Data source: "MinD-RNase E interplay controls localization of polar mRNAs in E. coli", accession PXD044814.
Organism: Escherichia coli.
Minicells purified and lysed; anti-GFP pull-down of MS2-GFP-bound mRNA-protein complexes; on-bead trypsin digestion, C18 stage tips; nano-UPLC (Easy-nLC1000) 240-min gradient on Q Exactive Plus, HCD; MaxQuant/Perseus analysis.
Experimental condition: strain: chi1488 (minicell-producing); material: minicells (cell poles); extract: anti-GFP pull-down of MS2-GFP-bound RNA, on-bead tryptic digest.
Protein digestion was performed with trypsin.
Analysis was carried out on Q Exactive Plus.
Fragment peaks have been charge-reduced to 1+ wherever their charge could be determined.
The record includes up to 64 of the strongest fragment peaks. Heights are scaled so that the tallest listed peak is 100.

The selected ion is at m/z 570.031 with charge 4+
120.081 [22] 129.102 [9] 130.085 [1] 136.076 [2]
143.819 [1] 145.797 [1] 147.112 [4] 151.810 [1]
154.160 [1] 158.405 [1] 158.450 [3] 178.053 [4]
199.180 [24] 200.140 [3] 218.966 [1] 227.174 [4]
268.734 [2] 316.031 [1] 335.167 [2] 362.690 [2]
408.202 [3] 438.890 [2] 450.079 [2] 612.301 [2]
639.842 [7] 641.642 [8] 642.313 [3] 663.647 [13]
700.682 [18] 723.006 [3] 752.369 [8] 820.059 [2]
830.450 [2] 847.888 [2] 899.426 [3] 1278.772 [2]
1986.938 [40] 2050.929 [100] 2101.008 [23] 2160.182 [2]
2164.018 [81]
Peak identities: 147.112 is y1 +K, 2050.929 is y16, 2164.018 is y17 +L, 227.174 is b2 +IL, 129.102 is y1-H2O, 130.085 is y1-NH3, 1986.938 is y16-CH4SO, 199.180 is a2, 120.081 is Imm-F
Matches:
- ILESFRPEERFPM(ox)M(ox)STFK (prob. 60%)
- another sequence or form (prob. 40%)